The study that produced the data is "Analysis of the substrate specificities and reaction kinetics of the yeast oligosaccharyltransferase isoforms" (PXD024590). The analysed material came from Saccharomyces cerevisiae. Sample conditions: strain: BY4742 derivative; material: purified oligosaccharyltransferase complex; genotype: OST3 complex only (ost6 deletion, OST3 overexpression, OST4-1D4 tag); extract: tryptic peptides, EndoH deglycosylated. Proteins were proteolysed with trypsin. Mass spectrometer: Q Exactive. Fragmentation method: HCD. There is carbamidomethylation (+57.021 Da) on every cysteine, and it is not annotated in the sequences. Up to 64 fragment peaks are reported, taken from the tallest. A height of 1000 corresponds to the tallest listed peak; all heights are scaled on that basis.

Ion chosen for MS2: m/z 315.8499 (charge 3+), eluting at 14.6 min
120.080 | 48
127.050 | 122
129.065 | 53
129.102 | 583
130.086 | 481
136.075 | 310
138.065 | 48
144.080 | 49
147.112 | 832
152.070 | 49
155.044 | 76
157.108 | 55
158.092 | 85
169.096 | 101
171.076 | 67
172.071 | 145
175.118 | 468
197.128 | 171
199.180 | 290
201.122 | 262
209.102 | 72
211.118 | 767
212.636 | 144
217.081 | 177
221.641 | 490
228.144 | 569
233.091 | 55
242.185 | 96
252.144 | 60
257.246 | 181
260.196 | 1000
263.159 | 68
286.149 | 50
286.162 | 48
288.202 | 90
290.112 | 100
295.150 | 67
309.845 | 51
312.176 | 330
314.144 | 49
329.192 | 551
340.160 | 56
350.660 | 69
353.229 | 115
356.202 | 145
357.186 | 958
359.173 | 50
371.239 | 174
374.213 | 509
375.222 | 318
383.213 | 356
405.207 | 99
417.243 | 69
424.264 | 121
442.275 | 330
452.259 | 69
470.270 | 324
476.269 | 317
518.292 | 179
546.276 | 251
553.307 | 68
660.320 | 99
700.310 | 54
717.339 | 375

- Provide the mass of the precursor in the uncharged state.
  Evaluating 3 × (m/z − 1.00728) gives 944.528 Da.

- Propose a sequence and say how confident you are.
  AREITDIK (very strong)

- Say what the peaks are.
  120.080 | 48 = ?
127.050 | 122 = ?
129.065 | 53 = ?
129.102 | 583 = y1-H2O
130.086 | 481 = y1-NH3
136.075 | 310 = ?
138.065 | 48 = ?
144.080 | 49 = ?
147.112 | 832 = y1
152.070 | 49 = ?
155.044 | 76 = ?
157.108 | 55 = ?
158.092 | 85 = ?
169.096 | 101 = ?
171.076 | 67 = ?
172.071 | 145 = ?
175.118 | 468 = ?
197.128 | 171 = ?
199.180 | 290 = ?
201.122 | 262 = ?
209.102 | 72 = ?
211.118 | 767 = b2-NH3
212.636 | 144 = ?
217.081 | 177 = internal TD
221.641 | 490 = ?
228.144 | 569 = b2
233.091 | 55 = ?
242.185 | 96 = y2-H2O
252.144 | 60 = ?
257.246 | 181 = ?
260.196 | 1000 = y2
263.159 | 68 = ?
286.149 | 50 = internal RE
286.162 | 48 = b5 2+
288.202 | 90 = ?
290.112 | 100 = ?
295.150 | 67 = ?
309.845 | 51 = parent-H2O 3+
312.176 | 330 = ?
314.144 | 49 = ?
329.192 | 551 = a3
340.160 | 56 = b3-NH3
350.660 | 69 = ?
353.229 | 115 = ?
356.202 | 145 = ?
357.186 | 958 = b3
359.173 | 50 = ?
371.239 | 174 = ?
374.213 | 509 = ?
375.222 | 318 = y3
383.213 | 356 = ?
405.207 | 99 = ?
417.243 | 69 = ?
424.264 | 121 = ?
442.275 | 330 = a4
452.259 | 69 = b4-H2O
470.270 | 324 = b4
476.269 | 317 = y4
518.292 | 179 = ?
546.276 | 251 = ?
553.307 | 68 = b5-H2O
660.320 | 99 = ?
700.310 | 54 = ?
717.339 | 375 = ?
Probable second peptide in the scan: IIGNYAHR (3+, m/z 315.17): y1 175.118, y2 312.176, y3 383.213, y4 546.276, y5 660.320, y6 717.339